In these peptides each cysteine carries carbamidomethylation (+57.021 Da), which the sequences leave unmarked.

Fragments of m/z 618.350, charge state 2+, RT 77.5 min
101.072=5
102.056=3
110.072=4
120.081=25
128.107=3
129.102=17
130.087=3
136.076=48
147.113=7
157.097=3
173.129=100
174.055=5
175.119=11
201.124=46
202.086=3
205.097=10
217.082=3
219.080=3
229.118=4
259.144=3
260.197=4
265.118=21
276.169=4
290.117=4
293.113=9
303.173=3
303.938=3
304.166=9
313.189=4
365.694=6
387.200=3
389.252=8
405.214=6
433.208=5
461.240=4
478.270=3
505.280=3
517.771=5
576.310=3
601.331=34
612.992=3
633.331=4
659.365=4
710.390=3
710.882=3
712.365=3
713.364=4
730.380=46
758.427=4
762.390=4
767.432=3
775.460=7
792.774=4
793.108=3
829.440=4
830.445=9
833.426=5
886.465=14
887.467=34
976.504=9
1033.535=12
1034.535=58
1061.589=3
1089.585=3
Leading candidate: GRLGFQVW(diox)LK
ID confidence: weak, 40%
Observed mass: 1234.685 Da
Explained peaks:
Imm-Q: 101.07
Imm-F: 120.08
y1-H2O+: 129.10
y1-NH3+: 130.09
y1+: 147.11
y2+: 260.20
y3-NH3+: 461.24
y3+: 478.27
b6+: 659.37
b7+: 758.43
b8+: 976.50
a9+: 1061.59
b9+: 1089.59

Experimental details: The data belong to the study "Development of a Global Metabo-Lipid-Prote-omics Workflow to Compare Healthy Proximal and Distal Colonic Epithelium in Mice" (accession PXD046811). The sample material stems from Mus musculus. The sample: genotype: wild type; health: healthy. Proteolysis was carried out with trypsin. Mass spectrometer Q Exactive HF-X, fragmentation HCD.